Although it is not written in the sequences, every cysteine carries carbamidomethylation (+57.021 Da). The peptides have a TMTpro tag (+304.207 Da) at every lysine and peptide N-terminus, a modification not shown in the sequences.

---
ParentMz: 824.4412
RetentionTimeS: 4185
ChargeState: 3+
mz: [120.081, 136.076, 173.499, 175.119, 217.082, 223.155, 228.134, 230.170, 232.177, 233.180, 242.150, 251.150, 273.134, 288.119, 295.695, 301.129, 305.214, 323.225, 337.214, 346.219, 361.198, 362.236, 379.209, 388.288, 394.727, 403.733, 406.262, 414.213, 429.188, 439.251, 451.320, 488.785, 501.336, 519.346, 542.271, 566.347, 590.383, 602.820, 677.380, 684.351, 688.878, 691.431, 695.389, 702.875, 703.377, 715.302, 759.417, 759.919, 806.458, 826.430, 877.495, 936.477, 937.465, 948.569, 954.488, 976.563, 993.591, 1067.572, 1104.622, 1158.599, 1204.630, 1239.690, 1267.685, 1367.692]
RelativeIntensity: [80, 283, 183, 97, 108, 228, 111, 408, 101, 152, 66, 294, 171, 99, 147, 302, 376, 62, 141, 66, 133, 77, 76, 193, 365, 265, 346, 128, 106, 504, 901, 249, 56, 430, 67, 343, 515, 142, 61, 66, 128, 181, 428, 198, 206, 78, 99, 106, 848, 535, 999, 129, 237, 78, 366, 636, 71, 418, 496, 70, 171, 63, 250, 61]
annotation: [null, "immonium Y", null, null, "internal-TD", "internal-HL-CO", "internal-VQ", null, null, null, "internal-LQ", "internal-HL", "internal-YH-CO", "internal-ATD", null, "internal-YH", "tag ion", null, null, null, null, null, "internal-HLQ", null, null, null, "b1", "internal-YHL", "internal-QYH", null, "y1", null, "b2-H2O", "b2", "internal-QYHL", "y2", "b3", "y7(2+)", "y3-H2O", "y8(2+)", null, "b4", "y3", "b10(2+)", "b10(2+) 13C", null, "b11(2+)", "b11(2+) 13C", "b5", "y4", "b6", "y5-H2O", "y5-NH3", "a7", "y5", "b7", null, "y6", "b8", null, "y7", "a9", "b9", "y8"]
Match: TLATDAVQYHLQMEDK
Chance of being right: 99%
Modifications: only the fixed ones; Molecular formula: C96[13C]14H177N23[15N]4O34S; Calculated mass: 2470.3023 Da; Mass error: -0.2 ppm; Matched intensity: 77%; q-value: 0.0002; Source protein: Fibronectin type III domain containing 3a (Fndc3a, A0A8I6AXU9); Position in protein: 998-1013; Precursor neutral mass: 2470.302 Da

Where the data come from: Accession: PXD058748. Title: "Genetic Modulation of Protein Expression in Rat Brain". Species: Rattus norvegicus. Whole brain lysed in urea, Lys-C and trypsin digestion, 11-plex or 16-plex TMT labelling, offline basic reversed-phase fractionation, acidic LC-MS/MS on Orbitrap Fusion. The protease used was trypsin. Spectra from Orbitrap Fusion, fragmentation method HCD.